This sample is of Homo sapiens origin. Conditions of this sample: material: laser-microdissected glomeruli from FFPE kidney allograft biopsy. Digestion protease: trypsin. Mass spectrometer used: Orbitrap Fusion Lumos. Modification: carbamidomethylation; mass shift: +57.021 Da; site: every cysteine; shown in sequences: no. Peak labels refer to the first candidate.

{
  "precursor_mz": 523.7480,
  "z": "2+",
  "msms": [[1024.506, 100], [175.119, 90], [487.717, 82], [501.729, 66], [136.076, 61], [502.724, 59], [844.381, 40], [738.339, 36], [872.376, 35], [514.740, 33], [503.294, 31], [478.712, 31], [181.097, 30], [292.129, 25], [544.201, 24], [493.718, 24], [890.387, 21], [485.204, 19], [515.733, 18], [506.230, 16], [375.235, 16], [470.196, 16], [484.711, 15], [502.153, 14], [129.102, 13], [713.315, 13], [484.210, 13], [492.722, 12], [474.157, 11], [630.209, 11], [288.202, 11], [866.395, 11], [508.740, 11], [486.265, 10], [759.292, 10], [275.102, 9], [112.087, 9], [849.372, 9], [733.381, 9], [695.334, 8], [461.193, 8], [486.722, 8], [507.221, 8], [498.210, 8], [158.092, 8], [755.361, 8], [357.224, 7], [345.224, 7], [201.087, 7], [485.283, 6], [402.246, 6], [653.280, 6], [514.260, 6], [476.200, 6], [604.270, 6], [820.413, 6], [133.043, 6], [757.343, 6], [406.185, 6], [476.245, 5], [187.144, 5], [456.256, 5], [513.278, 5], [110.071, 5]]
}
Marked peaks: 175.119 = y1, 288.202 = y2, 375.235 = y3, 503.294 = y4, 755.361 = y6, 292.129 = b2, 544.201 = b4, 759.292 = b6, 872.376 = b7, 158.092 = y1-NH3, 357.224 = y3-H2O, 485.283 = y4-H2O, 486.265 = y4-NH3, 738.339 = y6-NH3, 866.395 = y7-NH3, 275.102 = b2-NH3, 844.381 = a7, 514.740 = p-H2O^2+, 112.087 = imm R-NH3, 136.076 = imm Y
Interpretation: YQTEQSLR and a sodium ion in place of a proton (+21.982 Da), position not fixed by the fragments
Est. probability: 90%